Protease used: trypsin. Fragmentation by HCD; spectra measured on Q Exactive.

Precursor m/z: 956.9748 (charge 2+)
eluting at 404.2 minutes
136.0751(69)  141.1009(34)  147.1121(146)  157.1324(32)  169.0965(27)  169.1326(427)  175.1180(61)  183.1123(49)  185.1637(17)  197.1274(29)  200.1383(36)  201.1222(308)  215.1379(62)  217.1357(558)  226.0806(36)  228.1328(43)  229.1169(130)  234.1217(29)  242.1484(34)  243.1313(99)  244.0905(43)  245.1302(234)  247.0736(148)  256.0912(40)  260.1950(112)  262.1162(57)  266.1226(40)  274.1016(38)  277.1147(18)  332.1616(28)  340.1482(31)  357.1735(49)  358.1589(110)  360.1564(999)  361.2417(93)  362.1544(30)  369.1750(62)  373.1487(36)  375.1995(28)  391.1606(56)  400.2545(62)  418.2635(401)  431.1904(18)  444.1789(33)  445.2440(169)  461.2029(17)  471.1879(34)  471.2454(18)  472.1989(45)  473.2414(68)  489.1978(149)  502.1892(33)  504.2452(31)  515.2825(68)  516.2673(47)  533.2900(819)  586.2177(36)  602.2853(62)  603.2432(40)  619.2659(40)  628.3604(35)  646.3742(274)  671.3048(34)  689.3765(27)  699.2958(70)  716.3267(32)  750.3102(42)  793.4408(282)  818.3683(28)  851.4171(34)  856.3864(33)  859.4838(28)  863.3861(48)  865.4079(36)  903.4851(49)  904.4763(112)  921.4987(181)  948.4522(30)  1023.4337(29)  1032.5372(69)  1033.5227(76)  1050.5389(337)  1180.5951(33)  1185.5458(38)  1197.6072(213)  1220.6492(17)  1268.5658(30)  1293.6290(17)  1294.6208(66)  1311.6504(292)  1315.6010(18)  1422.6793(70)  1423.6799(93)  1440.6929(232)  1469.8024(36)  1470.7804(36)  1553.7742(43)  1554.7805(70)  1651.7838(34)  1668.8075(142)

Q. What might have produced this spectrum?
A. IMDIENFEQFLN[Deamidated]GTIK
Estimated probability: 99%
Runners-up: n/a

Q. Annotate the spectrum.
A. 147.1121 (y(1)), 197.1274 (internal-TI-H2O), 201.1222 (internal-DI-CO), 215.1379 (internal-TI), 217.1357 (a(2)), 226.0806 (internal-EN-H2O), 229.1169 (internal-DI), 234.1217 (internal-NF-CO), 243.1313 (internal-IE), 244.0905 (internal-EN), 245.1302 (b(2)), 247.0736 (internal-MD), 256.0912 (internal-N[Deamidated]GT-H2O), 260.1950 (y(2)), 262.1162 (internal-NF), 274.1016 (internal-N[Deamidated]GT), 277.1147 (internal-FE), 332.1616 (a(3)), 340.1482 (internal-DIE-H2O), 357.1735 (internal-IEN), 358.1589 (internal-DIE), 360.1564 (b(3)), 361.2417 (y(3)), 373.1487 (internal-ENF-H2O), 391.1606 (internal-ENF), 400.2545 (y(4)-H2O), 418.2635 (y(4)), 445.2440 (a(4)), 472.1989 (internal-DIEN), 473.2414 (b(4)), 489.1978 (internal-MDIE), 504.2452 (internal-IENF), 515.2825 (y(5)-H2O), 516.2673 (y(5)-NH3), 533.2900 (y(5)), 602.2853 (b(5)), 628.3604 (y(6)-H2O), 646.3742 (y(6)), 699.2958 (b(6)-NH3), 716.3267 (b(6)), 793.4408 (y(7)), 863.3861 (b(7)), 903.4851 (y(8)-H2O), 904.4763 (y(8)-NH3), 921.4987 (y(8)), 948.4522 (prec-NH3^2), 1032.5372 (y(9)-H2O), 1033.5227 (y(9)-NH3), 1050.5389 (y(9)), 1197.6072 (y(10)), 1293.6290 (y(11)-H2O), 1294.6208 (y(11)-NH3), 1311.6504 (y(11)), 1422.6793 (y(12)-H2O), 1423.6799 (y(12)-H2O+i), 1440.6929 (y(12)), 1553.7742 (y(13)), 1554.7805 (y(13)+i), 1651.7838 (y(14)-NH3), 1668.8075 (y(14))

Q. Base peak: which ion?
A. The peak at m/z 360.1564 belongs to b(3), i.e. the first 3 residues (IMD), charge 1+.

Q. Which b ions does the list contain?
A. b2, b3, b4, b5, b6 and b7.

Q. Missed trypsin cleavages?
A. It has none.

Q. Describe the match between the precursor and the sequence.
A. m/z calculated: 956.9717. Resulting error: +3.3 ppm.